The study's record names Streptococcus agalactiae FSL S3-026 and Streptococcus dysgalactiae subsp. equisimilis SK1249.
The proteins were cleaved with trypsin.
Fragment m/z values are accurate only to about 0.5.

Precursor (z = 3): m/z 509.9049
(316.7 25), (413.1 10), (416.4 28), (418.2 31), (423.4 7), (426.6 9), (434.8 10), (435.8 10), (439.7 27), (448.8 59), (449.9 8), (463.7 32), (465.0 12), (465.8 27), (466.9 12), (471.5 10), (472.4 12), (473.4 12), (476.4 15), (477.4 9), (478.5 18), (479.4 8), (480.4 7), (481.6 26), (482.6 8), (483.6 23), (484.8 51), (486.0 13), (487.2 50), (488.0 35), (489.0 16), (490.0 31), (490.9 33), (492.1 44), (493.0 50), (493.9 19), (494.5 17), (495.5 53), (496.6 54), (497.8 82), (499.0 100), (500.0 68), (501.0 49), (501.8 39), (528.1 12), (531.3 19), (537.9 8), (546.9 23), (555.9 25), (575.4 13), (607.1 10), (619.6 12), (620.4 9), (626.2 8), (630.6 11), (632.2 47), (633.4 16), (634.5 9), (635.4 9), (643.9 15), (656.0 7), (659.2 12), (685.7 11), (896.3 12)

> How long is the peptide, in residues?
Length: 13 residues.

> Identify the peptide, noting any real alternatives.
- AQHEEDSVTLQDR (very strong)

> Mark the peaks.
418.2 y3; 448.8 b8^2; 499.0 b9^2; 531.3 y4; 555.9 b10^2; 632.2 y5; 633.4 y5 M+1; 656.0 y11-H2O^2; 896.3 b8

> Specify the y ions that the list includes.
y3, y4 and y5.

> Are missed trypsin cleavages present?
The peptide contains none.

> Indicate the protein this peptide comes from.
Stress response regulator gls24 homolog (C4618_04265, A0A0H1T8Q7, Streptococcus agalactiae), residues 128 to 140; number of other genes with the same peptide: 1.